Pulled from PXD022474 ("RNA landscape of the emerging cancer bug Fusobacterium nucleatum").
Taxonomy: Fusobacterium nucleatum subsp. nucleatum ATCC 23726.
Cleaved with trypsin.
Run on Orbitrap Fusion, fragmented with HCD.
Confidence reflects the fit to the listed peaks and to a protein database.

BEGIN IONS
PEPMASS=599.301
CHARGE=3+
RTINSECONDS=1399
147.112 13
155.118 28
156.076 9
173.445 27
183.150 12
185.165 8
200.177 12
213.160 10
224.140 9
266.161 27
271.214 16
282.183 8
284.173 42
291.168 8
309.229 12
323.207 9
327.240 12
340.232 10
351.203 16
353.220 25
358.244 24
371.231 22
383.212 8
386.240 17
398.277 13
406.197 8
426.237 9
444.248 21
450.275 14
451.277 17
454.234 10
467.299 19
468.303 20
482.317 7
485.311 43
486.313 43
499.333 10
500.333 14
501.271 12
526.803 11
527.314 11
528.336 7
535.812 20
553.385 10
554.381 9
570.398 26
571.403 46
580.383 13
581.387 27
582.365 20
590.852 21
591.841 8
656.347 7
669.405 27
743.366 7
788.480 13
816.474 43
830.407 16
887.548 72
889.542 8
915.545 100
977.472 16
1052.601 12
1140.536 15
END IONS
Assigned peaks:
y1+	147.11
y3+	291.17
y4+	406.20
y6+	656.35
y7+	743.37
y8+	830.41
y9+	977.47
b3+	371.23
b10+	1140.54
y5-H2O+	501.27
b3-H2O+	353.22
Candidate peptides:
* IKEEGVYFSSHIDGSK - 90%
Molecular formula: C80H122N20O27
Monoisotopic mass: 1794.8788 Da
Intensity explained: 12%
From protein: Queuine tRNA-ribosyltransferase (tgt, Q8RDN0)
Residues: 108-123
Protein's organism: Fusobacterium nucleatum
Measured neutral mass: 1794.881 Da
Stretches of unproven order: I1-E3, E4-Y7, H11-I12, G14-S15